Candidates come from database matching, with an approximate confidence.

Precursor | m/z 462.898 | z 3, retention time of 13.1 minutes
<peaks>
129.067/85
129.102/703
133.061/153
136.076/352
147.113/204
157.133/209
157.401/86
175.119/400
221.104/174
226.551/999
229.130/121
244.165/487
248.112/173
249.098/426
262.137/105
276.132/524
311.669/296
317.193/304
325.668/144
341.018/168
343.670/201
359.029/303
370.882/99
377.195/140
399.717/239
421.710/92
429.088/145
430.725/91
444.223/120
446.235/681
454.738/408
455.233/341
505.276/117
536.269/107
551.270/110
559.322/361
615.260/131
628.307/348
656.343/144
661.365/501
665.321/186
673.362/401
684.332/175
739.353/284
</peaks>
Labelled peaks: y1 +R = 175.119, y3 +AA = 317.193, y4 +E = 446.235, y5 +L = 559.322, y6 +N = 673.362, b5 = 615.260, y2-NH3 = 229.130, y6-NH3 = 656.343
First choice: HKSDM(+15.99)VNLEAAR - 98%
Elemental formula: C56H95N19O20S | Monoisotopic mass: 1385.6721 Da | Intensity explained: 21% | Cleavages seen: 6 of 11 | Measured neutral mass: 1385.672 Da | Order not fixed by the main ion series: H1-M5

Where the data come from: Origin (species): Fomitopsis pinicola. Peptides were produced with trypsin as the protease. Data acquired on Orbitrap Exploris 480.